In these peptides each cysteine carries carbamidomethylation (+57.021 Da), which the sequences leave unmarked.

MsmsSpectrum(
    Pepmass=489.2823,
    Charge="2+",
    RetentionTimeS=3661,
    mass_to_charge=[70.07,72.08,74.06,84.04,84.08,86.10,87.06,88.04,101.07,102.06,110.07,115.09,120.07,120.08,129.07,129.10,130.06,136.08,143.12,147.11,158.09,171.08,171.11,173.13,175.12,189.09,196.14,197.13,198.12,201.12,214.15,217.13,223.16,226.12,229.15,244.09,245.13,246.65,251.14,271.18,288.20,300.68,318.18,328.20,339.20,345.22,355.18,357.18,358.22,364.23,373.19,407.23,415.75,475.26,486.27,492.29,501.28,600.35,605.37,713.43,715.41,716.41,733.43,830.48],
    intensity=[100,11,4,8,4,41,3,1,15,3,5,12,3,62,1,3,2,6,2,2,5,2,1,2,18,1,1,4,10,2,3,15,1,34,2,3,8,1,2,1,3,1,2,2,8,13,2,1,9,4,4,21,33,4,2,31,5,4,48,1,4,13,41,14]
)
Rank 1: FPQLFGLR
Confidence: 99%
Modified residues: none | Monoisotopic mass: 976.5494 Da | Precursor mass error: +0.6 ppm | Matched intensity: 83% | Source protein: GOLD domain-containing protein (PHATRDRAFT_38724, B7G6N7) | Residues: 126-133 | Neutral mass: 976.550 Da | Stretches of unproven order: none
Interpreted peaks: imm P 70.07, imm F 120.08, y5 605.37, imm L/I 86.10, y6 733.43, int. PQ 226.12, y7++ 415.75, y4 492.29, y7-NH3++ 407.23, y1 175.12, a2 217.13, imm Q 101.07, y7 830.48, y3 345.22, y6-NH3 716.41, int. PQ-CO 198.12, imm Q-NH3 84.04, int. PQL 339.20, b2 245.13, y1-NH3 158.09, y4-NH3 475.26, b3 373.19, y2 288.20, b3-H2O 355.18, int. LFG 318.18, y3-NH3 328.20, int. GL-CO 143.12, b4 486.27, y2-NH3 271.18, y4++ 246.65, int. GL 171.11

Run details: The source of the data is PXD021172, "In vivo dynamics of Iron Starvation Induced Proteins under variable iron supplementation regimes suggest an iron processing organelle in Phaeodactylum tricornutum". Derived from Phaeodactylum tricornutum. Experimental condition: material: cells. The peptides result from digestion with trypsin. Mass spectrometer used: Q Exactive Plus.